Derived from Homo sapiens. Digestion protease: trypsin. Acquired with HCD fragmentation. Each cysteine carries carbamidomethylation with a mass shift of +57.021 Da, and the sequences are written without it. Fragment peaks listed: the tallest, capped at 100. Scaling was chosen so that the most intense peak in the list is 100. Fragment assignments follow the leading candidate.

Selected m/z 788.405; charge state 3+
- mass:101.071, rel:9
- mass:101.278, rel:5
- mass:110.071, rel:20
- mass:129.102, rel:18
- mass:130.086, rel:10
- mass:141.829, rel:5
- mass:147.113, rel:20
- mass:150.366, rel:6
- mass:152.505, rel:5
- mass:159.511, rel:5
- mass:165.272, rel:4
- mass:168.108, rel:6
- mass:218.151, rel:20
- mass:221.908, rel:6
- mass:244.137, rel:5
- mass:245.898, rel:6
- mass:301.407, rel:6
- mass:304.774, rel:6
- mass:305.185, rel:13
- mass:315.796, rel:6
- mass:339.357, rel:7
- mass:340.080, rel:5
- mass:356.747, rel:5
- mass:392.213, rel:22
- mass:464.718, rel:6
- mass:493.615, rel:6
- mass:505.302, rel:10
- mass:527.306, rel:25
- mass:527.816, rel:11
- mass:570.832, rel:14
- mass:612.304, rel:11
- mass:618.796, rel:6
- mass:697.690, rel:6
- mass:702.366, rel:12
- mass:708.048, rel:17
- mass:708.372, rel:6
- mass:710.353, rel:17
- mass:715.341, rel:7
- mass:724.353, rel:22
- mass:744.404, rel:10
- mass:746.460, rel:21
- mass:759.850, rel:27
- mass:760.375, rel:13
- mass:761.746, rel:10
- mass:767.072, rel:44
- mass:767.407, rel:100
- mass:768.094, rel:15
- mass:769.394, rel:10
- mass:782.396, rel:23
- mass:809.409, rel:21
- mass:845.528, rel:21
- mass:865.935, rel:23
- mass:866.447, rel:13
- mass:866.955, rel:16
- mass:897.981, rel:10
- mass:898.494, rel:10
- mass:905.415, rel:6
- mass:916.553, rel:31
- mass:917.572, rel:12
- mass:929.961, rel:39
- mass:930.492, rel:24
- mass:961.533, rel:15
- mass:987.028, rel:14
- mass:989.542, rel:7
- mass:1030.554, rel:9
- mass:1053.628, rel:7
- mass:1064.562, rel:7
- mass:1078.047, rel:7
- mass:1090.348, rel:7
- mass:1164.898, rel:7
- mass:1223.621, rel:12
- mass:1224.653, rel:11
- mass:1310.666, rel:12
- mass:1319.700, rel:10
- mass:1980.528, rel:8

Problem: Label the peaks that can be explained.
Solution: y1 147.113, y2 218.151, y3 305.185, y4 392.213, y5 505.302, y9 916.553, y10^2 527.306, y11^2 570.832, b13^2 759.850, b15^2 865.935, b16^2 929.961, y1-H2O 129.102, y1-NH3 130.086, b12-H2O^2 715.341, precursor-CH4SO^3 767.072, precursor-H2O^3 782.396, Q immonium 101.071, H immonium 110.071, precursor-CH4SO^3 13C 767.407

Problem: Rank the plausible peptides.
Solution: LEQRTYGLM(+15.99)DSHAVLQISSAK, secure, 99%

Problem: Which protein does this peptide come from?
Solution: Basement membrane-specific heparan sulfate proteoglycan core protein (HSPG2, P98160), residues 3156 to 3176.

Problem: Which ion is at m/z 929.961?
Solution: Peak m/z 929.961 -> b16^2: the first 16 residues (LEQRTYGLMDSHAVLQ), charge 2+.

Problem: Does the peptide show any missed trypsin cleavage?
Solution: Total missed: 1 (after R4).

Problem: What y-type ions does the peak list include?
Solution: y1, y2, y3, y4, y5, y9, y10 and y11.